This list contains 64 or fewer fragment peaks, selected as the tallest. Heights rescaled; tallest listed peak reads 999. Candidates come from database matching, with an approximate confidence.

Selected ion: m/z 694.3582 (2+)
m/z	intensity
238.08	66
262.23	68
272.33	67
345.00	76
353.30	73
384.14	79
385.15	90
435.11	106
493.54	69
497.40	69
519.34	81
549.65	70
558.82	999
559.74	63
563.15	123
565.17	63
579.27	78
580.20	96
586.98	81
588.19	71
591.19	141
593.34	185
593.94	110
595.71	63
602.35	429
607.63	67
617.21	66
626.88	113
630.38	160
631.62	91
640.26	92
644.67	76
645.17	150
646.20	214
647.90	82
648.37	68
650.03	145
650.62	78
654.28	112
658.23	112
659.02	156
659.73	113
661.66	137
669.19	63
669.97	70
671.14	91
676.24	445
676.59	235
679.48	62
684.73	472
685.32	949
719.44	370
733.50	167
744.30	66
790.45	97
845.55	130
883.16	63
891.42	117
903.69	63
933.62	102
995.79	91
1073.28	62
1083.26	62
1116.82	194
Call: IASPQTAQDTLSR, probability 99%
Modified residues: none
Formula: C57H98N18O22
Mass error: -6.1 ppm
Bonds covered: 7 of 12
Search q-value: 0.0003
Order taken from the database: I1-A2, P4-Q5, D9-L11, S12-R13
Fragment matches:
262.23 → y2
272.33 → b3
497.40 → b5
558.82 → y10 2+
580.20 → b6-H2O
591.19 → y5
602.35 → y11 2+
669.19 → b7
685.32 → precursor-H2O 2+
719.44 → y6
790.45 → y7
891.42 → y8
1116.82 → y10

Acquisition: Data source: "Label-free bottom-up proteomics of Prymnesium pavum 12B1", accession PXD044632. The sample was obtained from Prymnesium parvum. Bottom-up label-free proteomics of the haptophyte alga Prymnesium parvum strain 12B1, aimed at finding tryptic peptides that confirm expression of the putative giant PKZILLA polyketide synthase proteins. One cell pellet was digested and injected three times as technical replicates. Conditions of this sample: strain: 12B1; material: lyophilized cell pellet; extract: tryptic peptides (urea/SDS lysate). Protease: trypsin. The instrument was Orbitrap Fusion, and the fragmentation method was CID. Expect fragment mass errors of up to 0.5 m/z.